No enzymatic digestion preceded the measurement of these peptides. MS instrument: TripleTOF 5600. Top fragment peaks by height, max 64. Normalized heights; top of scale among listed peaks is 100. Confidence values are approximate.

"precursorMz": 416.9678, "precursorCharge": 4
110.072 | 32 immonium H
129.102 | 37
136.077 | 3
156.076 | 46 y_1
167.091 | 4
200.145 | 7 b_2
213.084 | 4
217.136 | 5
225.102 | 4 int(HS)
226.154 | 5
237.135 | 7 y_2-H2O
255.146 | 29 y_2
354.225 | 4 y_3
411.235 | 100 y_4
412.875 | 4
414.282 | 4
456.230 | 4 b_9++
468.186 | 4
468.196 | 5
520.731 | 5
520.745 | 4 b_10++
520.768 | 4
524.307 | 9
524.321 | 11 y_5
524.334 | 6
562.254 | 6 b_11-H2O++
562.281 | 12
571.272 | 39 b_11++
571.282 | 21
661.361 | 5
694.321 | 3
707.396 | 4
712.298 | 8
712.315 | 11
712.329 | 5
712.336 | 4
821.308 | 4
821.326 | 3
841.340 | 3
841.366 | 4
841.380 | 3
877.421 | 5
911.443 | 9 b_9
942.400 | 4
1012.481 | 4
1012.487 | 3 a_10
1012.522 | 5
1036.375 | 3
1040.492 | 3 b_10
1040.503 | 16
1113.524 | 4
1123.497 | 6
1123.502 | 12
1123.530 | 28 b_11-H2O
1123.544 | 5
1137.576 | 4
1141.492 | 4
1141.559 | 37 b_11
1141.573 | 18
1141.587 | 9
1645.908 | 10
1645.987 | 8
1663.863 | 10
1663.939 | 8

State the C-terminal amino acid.
H (histidine).

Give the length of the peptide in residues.
16 amino acid residues.

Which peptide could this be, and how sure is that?
AKMLGHSADETIGVVH - confident, 98%